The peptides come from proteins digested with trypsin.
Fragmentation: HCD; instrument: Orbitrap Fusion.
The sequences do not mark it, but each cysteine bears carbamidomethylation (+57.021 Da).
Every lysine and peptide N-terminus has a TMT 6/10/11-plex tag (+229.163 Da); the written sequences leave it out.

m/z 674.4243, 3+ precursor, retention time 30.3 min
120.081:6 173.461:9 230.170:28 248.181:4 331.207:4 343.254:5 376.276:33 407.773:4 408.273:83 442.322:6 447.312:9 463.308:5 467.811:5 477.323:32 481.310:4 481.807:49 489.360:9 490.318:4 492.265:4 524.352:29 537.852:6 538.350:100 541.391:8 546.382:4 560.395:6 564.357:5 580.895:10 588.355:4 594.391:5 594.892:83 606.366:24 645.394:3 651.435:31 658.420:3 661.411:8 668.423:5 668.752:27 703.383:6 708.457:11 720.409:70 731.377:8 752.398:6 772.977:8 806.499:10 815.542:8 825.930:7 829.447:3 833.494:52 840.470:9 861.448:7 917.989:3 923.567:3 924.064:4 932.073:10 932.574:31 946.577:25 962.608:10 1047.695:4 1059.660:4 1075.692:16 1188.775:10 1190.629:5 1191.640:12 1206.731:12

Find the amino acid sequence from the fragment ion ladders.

The precursor at m/z 674.4243 with charge 3+ has a neutral mass of 2020.251 Da.

y series, read from the C-terminus, starting from water plus a proton (19.018):
y1 376.276: +357.258 = K(+229.16)
y2 477.323: +101.047 = T
y3 606.366: +129.043 = E
y4 720.409: +114.043 = N
y5 833.494: +113.085 = L/I
y6 946.577: +113.083 = L/I
y7 1059.660: +113.083 = L/I
y8 1206.731: +147.071 = F
From: last y ion; to: whole peptide (MH+); difference: 814.53 = a gap that this step does not resolve

From the N-terminus, the b series, with one proton (1.007) as its origin:
b? 815.542: +814.535 = a gap that this step does not resolve
b? 962.608: +147.066 = F
b? 1075.692: +113.084 = L/I
b? 1188.775: +113.083 = L/I

These singly charged ions give only part of the sequence: <814.535>FLLLNETK. L is written for L/I.

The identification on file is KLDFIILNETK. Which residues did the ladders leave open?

814.535 Da is (tmt)-K(tmt)LD, whose residues add up to 814.532.
Total: 2020.254 Da calculated, 2020.251 Da from the precursor.

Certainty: confident
Assigned peaks: 538.350 = b5(2+), 594.892 = b6(2+), 408.273 = b3(2+), 720.409 = y4, 833.494 = y5, 481.807 = b4(2+), 376.276 = y1, 477.323 = y2, 651.435 = b7(2+), 230.170 = tag ion, 668.752 = prec-17(3+), 946.577 = y6, 606.366 = y3, 1075.692 = b5, 1206.731 = y8, 708.457 = b8(2+), 1188.775 = b6, 962.608 = b4, 772.977 = b9(2+), 815.542 = b3, 703.383 = y4-17, 120.081 = Imm-F, 668.423 = prec-18(3+), 588.355 = y3-18, 1059.660 = y7, 1047.695 = a5